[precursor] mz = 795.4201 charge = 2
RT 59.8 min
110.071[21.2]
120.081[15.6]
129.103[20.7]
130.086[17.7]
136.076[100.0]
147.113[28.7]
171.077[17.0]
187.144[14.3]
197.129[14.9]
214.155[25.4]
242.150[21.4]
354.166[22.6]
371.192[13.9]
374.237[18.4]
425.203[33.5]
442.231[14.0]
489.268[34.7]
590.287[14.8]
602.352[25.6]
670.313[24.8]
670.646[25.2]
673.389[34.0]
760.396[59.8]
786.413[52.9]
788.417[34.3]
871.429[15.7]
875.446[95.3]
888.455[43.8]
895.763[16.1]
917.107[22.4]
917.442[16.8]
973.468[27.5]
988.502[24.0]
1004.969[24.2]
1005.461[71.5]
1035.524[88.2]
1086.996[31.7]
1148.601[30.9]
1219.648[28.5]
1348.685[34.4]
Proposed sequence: QLEALFQGLTDQAR (very high)
Modified residues: none | Elemental formula: C69H112N20O23 | Precursor mass error: +3.0 ppm | Explained intensity: 40% | Bonds covered: 7 of 13 | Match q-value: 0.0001 | Source protein: Putative type-4 ice-structuring protein-like (LOC118291851, A0A2U9CZM5) | Position in protein: 107-120 | Organism: Scophthalmus maximus | Measured neutral mass: 1588.826 Da
Annotated peaks:
| m/z | ion |
|---|---|
| 120.081 | imm. F |
| 214.155 | a2 |
| 242.150 | b2 |
| 354.166 | b3-NH3 |
| 371.192 | b3 |
| 425.203 | b4-NH3 |
| 442.231 | b4 |
| 590.287 | y5 |
| 760.396 | y7 |
| 786.413 | precursor-H2O++ |
| 871.429 | y8-NH3 |
| 888.455 | y8 |
| 1035.524 | y9 |
| 1148.601 | y10 |
| 1219.648 | y11 |
| 1348.685 | y12 |
Looks chimeric with: QSTLGLYEHYM(ox)RPYVGDYLSDAIDNIK, charge 4, m/z 795.13; its peaks: y1 147.113, y4 489.268, y5 602.352, y6 673.389, y7 788.417, y8 875.446

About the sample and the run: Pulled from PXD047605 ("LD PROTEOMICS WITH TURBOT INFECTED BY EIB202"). The sample was obtained from Scophthalmus maximus. Sample details: material: liver lipid droplets; time: 48 hours post-injection; treatment: PBS injection (control). The sample was digested using trypsin. Fragmentation was carried out by HCD, with Q Exactive HF as the instrument.